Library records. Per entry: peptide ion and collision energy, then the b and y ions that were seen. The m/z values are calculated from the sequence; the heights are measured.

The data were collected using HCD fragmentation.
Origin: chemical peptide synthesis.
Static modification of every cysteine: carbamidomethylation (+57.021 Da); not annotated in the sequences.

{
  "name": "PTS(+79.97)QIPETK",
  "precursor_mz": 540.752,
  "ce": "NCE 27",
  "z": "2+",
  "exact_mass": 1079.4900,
  "ions": [[147.113, 17, "y1"], [199.108, 13, "b2"], [248.160, 41, "y2"], [366.106, 10, "b3"], [377.203, 3, "y3"], [474.256, 100, "y4"], [494.165, 8, "b4"], [587.340, 9, "y5"], [607.249, 40, "b5"], [715.398, 6, "y6"], [833.344, 10, "b7"], [882.397, 16, "y7"], [934.392, 4, "b8"], [983.445, 11, "y8"]]
}

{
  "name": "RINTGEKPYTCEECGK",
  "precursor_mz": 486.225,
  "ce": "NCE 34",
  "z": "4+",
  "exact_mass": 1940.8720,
  "ions": [[147.113, 25, "y1"], [192.621, 2, "b3(2+)"], [204.134, 56, "y2"], [270.192, 36, "b2"], [364.165, 100, "y3"], [384.235, 62, "b3"], [387.540, 5, "b10(3+)"], [391.644, 10, "y6(2+)"], [400.225, 2, "b7(2+)"], [448.751, 19, "b8(2+)"], [485.283, 17, "b4"], [493.208, 76, "y4"], [530.283, 41, "b9(2+)"], [542.305, 17, "b5"], [572.226, 4, "y9(2+)"], [580.807, 15, "b10(2+)"], [622.250, 89, "y5"], [636.273, 8, "y10(2+)"], [660.822, 3, "b11(2+)"], [671.347, 60, "b6"], [729.305, 5, "y12(2+)"], [782.281, 51, "y6"], [799.442, 31, "b7"], [883.328, 9, "y7"], [1143.445, 18, "y9"]]
}

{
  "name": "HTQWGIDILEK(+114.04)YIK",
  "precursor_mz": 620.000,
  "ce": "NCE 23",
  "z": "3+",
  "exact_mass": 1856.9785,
  "ions": [[147.113, 35, "y1"], [239.114, 5, "b2"], [260.197, 15, "y2"], [305.640, 10, "b5(2+)"], [333.203, 2, "y4(2+)"], [362.182, 11, "b6(2+)"], [367.172, 7, "b3"], [397.724, 6, "y5(2+)"], [419.696, 23, "b7(2+)"], [423.260, 18, "y3"], [454.266, 32, "y6(2+)"], [476.238, 32, "b8(2+)"], [510.808, 23, "y7(2+)"], [532.780, 15, "b9(2+)"], [553.252, 8, "b4"], [568.322, 26, "y8(2+)"], [597.301, 3, "b10(2+)"], [610.273, 42, "b5"], [624.864, 3, "y9(2+)"], [653.374, 2, "y10(2+)"], [665.398, 31, "y4"], [718.370, 8, "b11(2+)"], [723.357, 32, "b6"], [746.414, 4, "y11(2+)"], [794.441, 100, "y5"], [799.902, 13, "b12(2+)"], [810.443, 4, "y12(2+)"], [838.384, 90, "b7"], [856.444, 28, "b13(2+)"], [860.967, 7, "y13(2+)"], [907.525, 75, "y6"], [951.468, 65, "b8"], [1020.609, 13, "y7"], [1064.552, 15, "b9"], [1135.636, 25, "y8"], [1193.595, 8, "b10"]]
}

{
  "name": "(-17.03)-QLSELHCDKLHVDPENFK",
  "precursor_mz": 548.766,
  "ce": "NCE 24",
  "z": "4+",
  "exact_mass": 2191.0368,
  "ions": [[147.113, 7, "y1"], [225.123, 9, "b2"], [312.155, 9, "b3"], [317.663, 19, "y5(2+)"], [375.177, 3, "y6(2+)"], [408.224, 2, "y3"], [424.711, 3, "y7(2+)"], [441.198, 5, "b4"], [448.884, 3, "b11(3+)"], [481.906, 2, "b12(3+)"], [493.241, 18, "y8(2+)"], [501.242, 3, "y12(3+)"], [520.249, 92, "b13(3+)"], [537.267, 4, "y4"], [546.928, 26, "y13(3+)"], [549.783, 4, "y9(2+)"], [584.623, 50, "y14(3+)"], [613.830, 2, "y10(2+)"], [627.637, 26, "y15(3+)"], [634.320, 49, "y5"], [656.648, 100, "y16(3+)"], [672.822, 22, "b11(2+)"], [691.341, 2, "b6"], [722.356, 3, "b12(2+)"], [749.346, 8, "y6"], [779.870, 10, "b13(2+)"], [949.939, 2, "b16(2+)"]]
}

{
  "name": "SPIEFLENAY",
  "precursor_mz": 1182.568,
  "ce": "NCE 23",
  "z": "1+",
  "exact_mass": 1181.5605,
  "ions": [[298.176, 1, "b3"], [367.161, 1, "y3"], [427.219, 8, "b4"], [496.204, 1, "y4"], [574.287, 27, "b5"], [609.288, 4, "y5"], [687.371, 41, "b6"], [756.356, 11, "y6"], [816.414, 50, "b7"], [885.399, 10, "y7"], [930.457, 33, "b8"], [998.483, 1, "y8"], [1001.494, 100, "b9"]]
}

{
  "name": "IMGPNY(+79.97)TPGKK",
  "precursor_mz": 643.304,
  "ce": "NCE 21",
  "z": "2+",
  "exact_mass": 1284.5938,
  "ions": [[147.113, 2, "y1"], [245.132, 9, "b2"], [302.153, 4, "b3"], [429.282, 6, "y4"], [492.731, 14, "y8(2+)"], [521.242, 100, "y9(2+)"], [530.330, 3, "y5"], [586.762, 26, "y10(2+)"], [773.359, 2, "y6"], [857.326, 3, "b7"], [984.455, 4, "y8"], [1041.476, 25, "y9"], [1139.495, 2, "b10"]]
}

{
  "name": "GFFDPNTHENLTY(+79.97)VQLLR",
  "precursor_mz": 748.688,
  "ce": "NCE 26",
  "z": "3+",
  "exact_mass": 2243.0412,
  "ions": [[175.119, 3, "y1"], [205.097, 16, "b2"], [288.203, 3, "y2"], [352.166, 4, "b3"], [401.287, 3, "y3"], [467.193, 5, "b4"], [486.749, 5, "y7(2+)"], [529.346, 5, "y4"], [543.291, 2, "y8(2+)"], [580.244, 1, "b10(2+)"], [628.414, 6, "y5"], [636.786, 2, "b11(2+)"], [733.364, 3, "y11(2+)"], [783.887, 3, "y12(2+)"], [840.909, 4, "y13(2+)"], [871.444, 9, "y6"], [889.435, 100, "y14(2+)"], [946.949, 38, "y15(2+)"], [972.491, 9, "y7"], [1020.483, 54, "y16(2+)"], [1085.575, 2, "y8"], [1159.480, 2, "b10"], [1199.618, 2, "y9"], [1272.564, 2, "b11"]]
}

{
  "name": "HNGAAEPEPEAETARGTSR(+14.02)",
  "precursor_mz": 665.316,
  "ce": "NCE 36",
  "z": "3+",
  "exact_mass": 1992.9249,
  "ions": [[189.135, 8, "y1"], [252.109, 35, "b2"], [309.131, 7, "b3"], [380.168, 7, "b4"], [381.714, 6, "y7(2+)"], [434.236, 4, "y4"], [451.205, 5, "b5"], [481.754, 17, "y9(2+)"], [580.247, 12, "b6"], [594.802, 42, "y11(2+)"], [659.323, 8, "y12(2+)"], [707.850, 100, "y13(2+)"], [772.371, 13, "y14(2+)"], [806.343, 5, "b8"], [807.890, 25, "y15(2+)"], [843.408, 12, "y16(2+)"], [871.919, 64, "y17(2+)"], [928.940, 49, "y18(2+)"], [1188.597, 4, "y11"]]
}

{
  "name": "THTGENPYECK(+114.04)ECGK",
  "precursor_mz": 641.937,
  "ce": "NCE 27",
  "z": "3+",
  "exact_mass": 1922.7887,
  "ions": [[147.113, 3, "y1"], [204.134, 9, "y2"], [239.114, 38, "b2"], [320.638, 4, "b6(2+)"], [340.162, 7, "b3"], [364.165, 15, "y3"], [368.176, 2, "y5(2+)"], [369.164, 18, "b7(2+)"], [448.192, 12, "y6(2+)"], [450.696, 5, "b8(2+)"], [493.208, 15, "y4"], [512.713, 5, "y7(2+)"], [515.217, 4, "b9(2+)"], [526.226, 6, "b5"], [595.233, 2, "b10(2+)"], [640.269, 100, "b6"], [642.771, 39, "y9(2+)"], [699.792, 6, "y10(2+)"], [716.302, 2, "b11(2+)"], [735.345, 14, "y5"], [737.321, 5, "b7"], [764.314, 2, "y11(2+)"], [780.823, 3, "b12(2+)"], [792.825, 8, "y12(2+)"], [843.348, 37, "y13(2+)"], [860.838, 2, "b13(2+)"], [895.376, 42, "y6"], [900.385, 10, "b8"], [1024.419, 53, "y7"], [1029.427, 9, "b9"], [1187.482, 9, "y8"], [1189.458, 2, "b10"], [1284.535, 7, "y9"]]
}

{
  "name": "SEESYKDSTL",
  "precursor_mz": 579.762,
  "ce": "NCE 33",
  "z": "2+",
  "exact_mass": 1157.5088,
  "ions": [[132.102, 27, "y1"], [217.082, 100, "b2"], [233.150, 12, "y2"], [346.124, 13, "b3"], [433.157, 5, "b4"], [563.304, 28, "y5"], [724.315, 1, "b6"], [726.367, 19, "y6"], [813.399, 28, "y7"], [839.342, 6, "b7"], [926.374, 6, "b8"], [942.441, 29, "y8"], [1027.422, 3, "b9"]]
}

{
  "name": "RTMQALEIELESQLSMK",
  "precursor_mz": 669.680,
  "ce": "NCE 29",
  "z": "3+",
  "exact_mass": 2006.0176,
  "ions": [[147.113, 10, "y1"], [278.153, 9, "y2"], [294.650, 10, "b5(2+)"], [351.192, 13, "b6(2+)"], [365.185, 27, "y3"], [415.713, 15, "b7(2+)"], [468.247, 3, "y8(2+)"], [472.255, 13, "b8(2+)"], [478.269, 10, "y4"], [517.255, 8, "b4"], [536.776, 12, "b9(2+)"], [588.292, 40, "b5"], [593.318, 2, "b10(2+)"], [606.328, 9, "y5"], [657.840, 3, "b11(2+)"], [693.360, 43, "y6"], [701.376, 31, "b6"], [822.403, 53, "y7"], [830.419, 100, "b7"], [935.487, 46, "y8"], [943.503, 28, "b8"], [1064.529, 32, "y9"], [1072.546, 39, "b9"], [1177.613, 11, "y10"], [1185.630, 6, "b10"], [1306.656, 4, "y11"]]
}

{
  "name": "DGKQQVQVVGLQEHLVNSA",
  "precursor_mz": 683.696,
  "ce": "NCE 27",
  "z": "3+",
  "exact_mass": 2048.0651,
  "ions": [[177.087, 75, "y2"], [291.130, 38, "y3"], [328.672, 25, "b6(2+)"], [392.701, 100, "b7(2+)"], [442.235, 100, "b8(2+)"], [491.769, 25, "b9(2+)"], [520.280, 12, "b10(2+)"], [557.268, 25, "b5"], [640.341, 25, "y6"], [656.336, 62, "b6"], [773.902, 38, "b14(2+)"], [784.395, 62, "b7"], [830.444, 50, "b15(2+)"], [879.979, 75, "b16(2+)"], [883.463, 75, "b8"], [897.442, 25, "y8"], [937.000, 62, "b17(2+)"], [1039.553, 12, "b10"], [1067.548, 62, "y10"], [1166.616, 25, "y11"]]
}

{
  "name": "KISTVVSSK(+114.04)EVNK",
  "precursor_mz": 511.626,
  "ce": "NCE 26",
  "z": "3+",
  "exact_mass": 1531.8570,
  "ions": [[147.113, 20, "y1"], [261.156, 16, "y2"], [358.221, 11, "b7(2+)"], [360.224, 15, "y3"], [366.206, 9, "y5(2+)"], [409.722, 23, "y6(2+)"], [430.266, 8, "b4"], [453.238, 59, "y7(2+)"], [489.267, 29, "y4"], [502.772, 23, "y8(2+)"], [529.334, 100, "b5"], [587.327, 8, "b10(2+)"], [602.830, 33, "y10(2+)"], [628.403, 57, "b6"], [646.346, 20, "y11(2+)"], [693.883, 10, "b12(2+)"], [702.888, 21, "y12(2+)"], [715.435, 27, "b7"], [731.405, 24, "y5"], [802.467, 6, "b8"], [818.437, 32, "y6"], [905.469, 99, "y7"], [1004.537, 12, "y8"]]
}

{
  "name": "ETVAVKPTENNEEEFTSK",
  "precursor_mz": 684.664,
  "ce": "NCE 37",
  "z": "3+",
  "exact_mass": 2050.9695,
  "ions": [[147.113, 43, "y1"], [231.098, 56, "b2"], [234.145, 100, "y2"], [330.166, 13, "b3"], [335.193, 83, "y3"], [401.203, 10, "b4"], [482.261, 92, "y4"], [500.271, 3, "b5"], [611.304, 60, "y5"], [712.812, 29, "y12(2+)"], [725.419, 4, "b7"], [740.346, 74, "y6"], [776.860, 31, "y13(2+)"], [861.913, 6, "y15(2+)"], [869.389, 35, "y7"], [911.447, 4, "y16(2+)"], [955.509, 4, "b9"], [983.432, 19, "y8"], [1097.475, 18, "y9"], [1226.517, 13, "y10"], [1327.565, 14, "y11"], [1424.618, 68, "y12"], [1552.713, 4, "y13"]]
}